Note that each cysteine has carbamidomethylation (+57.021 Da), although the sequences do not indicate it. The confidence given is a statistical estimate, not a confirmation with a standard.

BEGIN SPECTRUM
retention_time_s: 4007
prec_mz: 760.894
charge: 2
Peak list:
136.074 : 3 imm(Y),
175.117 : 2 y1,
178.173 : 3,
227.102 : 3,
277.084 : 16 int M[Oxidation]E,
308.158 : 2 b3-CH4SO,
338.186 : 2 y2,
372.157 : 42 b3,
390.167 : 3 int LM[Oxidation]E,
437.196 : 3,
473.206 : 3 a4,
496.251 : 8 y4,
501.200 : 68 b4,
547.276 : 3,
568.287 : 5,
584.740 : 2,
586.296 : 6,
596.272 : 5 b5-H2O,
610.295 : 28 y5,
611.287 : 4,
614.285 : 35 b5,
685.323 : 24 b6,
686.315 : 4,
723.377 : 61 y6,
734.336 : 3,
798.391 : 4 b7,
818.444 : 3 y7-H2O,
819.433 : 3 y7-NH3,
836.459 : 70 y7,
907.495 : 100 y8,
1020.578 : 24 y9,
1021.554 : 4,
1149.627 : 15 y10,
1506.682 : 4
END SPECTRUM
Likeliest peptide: [Gln->pyro-Glu]-QLM[Oxidation]ELAIINGTYR, very strong, 99%
Chemical formula: C67H109N17O21S
Share of listed intensity explained: 92%
Backbone bonds with an ion: 9 of 12
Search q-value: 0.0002
Precursor neutral mass: 1519.773 Da

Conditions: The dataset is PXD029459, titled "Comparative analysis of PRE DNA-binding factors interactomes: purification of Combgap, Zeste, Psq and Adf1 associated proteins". The sample is from Drosophila melanogaster. Enzyme used for proteolysis: trypsin. The peptides were measured on Orbitrap Fusion Lumos.